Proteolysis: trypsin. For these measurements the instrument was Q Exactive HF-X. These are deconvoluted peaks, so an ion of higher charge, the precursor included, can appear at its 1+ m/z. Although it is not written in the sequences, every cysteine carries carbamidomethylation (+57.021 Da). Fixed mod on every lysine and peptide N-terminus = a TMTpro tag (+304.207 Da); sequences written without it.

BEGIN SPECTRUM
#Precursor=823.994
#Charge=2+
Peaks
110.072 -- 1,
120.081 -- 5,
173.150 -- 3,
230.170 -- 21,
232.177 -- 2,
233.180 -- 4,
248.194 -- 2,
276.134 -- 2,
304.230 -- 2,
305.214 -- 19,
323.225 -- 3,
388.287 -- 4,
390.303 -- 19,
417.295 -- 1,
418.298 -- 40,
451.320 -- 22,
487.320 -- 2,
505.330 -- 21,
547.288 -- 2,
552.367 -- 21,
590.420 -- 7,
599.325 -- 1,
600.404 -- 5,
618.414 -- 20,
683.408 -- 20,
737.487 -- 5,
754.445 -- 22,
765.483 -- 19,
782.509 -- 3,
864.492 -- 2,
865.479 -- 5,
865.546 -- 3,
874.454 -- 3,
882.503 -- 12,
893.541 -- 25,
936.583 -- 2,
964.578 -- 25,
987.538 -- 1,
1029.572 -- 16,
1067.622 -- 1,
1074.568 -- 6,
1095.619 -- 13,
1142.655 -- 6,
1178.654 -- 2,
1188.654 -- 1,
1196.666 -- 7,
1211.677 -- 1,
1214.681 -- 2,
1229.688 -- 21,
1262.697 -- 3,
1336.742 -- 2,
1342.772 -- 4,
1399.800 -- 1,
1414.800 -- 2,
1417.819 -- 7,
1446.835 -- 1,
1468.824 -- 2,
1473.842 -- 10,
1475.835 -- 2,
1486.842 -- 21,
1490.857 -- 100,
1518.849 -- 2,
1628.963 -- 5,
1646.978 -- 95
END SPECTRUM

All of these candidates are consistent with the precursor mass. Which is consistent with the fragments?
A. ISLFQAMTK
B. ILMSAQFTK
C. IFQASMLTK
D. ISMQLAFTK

Candidate A.

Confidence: 99%
Fragment annotation: parent 1646.978, b1 418.298, b6 964.578, b5 893.541, y1 451.320, y4 754.445, y2 552.367, y8 1229.688, b2 505.330, y3 683.408, b3 618.414, b4 765.483, intact tag 305.214, a1 390.303, y6 1029.572, b7 1095.619, y5 882.503, b8 1196.666, a3 590.420, y7 1142.655, a4 737.487, b3-H2O 600.404, y5-NH3 865.479, imm(F) 120.081, a5 865.546, internal FQ 276.134, b2-H2O 487.320, b8-H2O 1178.654, a6 936.583, y5-H2O 864.492, a7 1067.622, y8-H2O 1211.677